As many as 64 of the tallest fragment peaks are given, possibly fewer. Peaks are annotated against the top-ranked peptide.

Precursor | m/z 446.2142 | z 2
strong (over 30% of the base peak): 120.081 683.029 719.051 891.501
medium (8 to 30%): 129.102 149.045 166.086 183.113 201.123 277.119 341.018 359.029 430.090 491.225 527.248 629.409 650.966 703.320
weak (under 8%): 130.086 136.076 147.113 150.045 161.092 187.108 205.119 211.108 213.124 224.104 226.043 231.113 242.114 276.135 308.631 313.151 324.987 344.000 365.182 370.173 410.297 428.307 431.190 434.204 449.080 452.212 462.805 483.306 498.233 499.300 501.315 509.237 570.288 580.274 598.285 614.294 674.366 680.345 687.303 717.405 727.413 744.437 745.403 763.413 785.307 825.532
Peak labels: y1 +F = 166.09 | y3 +AQ = 365.18 | y5 +SG = 509.24 | b6 = 527.25 | b7 +A = 598.29 | y2-H2O = 276.14 | y2-NH3 = 277.12 | y5-H2O = 491.23 | b2-H2O = 211.11 | b5-H2O = 452.21 | b7-H2O = 580.27 | a2 = 201.12 | a7 = 570.29 | int. GPS-H2O = 224.10 | int. GPS = 242.11 | int. PSGA = 313.15 | F immonium = 120.08
First choice: EVGPSGAQF - secure
Formula: C39H58N10O14
Explained intensity: 23%
Bond coverage: 4 of 8
Protein: Ankyrin-2 (ANK2, Q01484)
Stretches of unproven order: E1-P4, S5-G6

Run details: Biological source: Homo sapiens. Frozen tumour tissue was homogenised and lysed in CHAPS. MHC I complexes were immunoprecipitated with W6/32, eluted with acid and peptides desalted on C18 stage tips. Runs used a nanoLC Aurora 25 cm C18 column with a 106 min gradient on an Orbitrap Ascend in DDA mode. Sample details: material: primary tumor tissue (colon); clinical group: colorectal adenocarcinoma; extract: HLA class I peptides (W6/32 immunoprecipitation). Digestion protocol: none (no protease). The spectra were recorded on Orbitrap Ascend.